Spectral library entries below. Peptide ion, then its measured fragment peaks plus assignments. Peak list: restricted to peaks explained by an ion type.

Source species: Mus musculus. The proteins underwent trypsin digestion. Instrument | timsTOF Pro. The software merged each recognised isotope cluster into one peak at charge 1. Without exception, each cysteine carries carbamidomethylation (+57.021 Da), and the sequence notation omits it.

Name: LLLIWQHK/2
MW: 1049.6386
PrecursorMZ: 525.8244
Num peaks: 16
199.182 4 a2
227.174 10 b2
284.173 1 y2
340.261 11 b3
412.230 4 y3
453.351 2 b4
469.282 6 y7(2+)
469.785 6 y7(2+) isotope
598.306 44 y4
639.427 1 b5
694.376 2 y5-NH3
711.390 45 y5
807.437 2 y6-NH3
824.476 100 y6
937.556 15 y7
1050.644 86 parent
Reliability: almost certain

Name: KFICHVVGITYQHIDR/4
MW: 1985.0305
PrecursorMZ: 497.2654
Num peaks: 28
290.144 5 y2
335.161 6 b5-NH3(2+)
393.211 8 b6(2+)
403.229 7 y3
416.213 4 y6(2+)
466.738 4 y7(2+)
471.257 6 b8(2+)
540.288 16 y4
549.288 6 b4
650.852 11 y11(2+)
651.324 8 y5-NH3
658.355 4 a5
668.349 22 y5
669.321 11 b5-NH3
686.344 37 b5
814.399 6 y6-NH3
831.403 13 y6
932.462 20 y7
1102.565 45 y9
1137.635 8 b10-H2O
1155.640 9 b10
1201.635 52 y10
1437.762 10 y12
1566.810 8 b13-NH3
1597.789 9 y13
1693.851 5 y14-NH3
1857.938 53 y15
1986.039 100 parent
Reliability: almost certain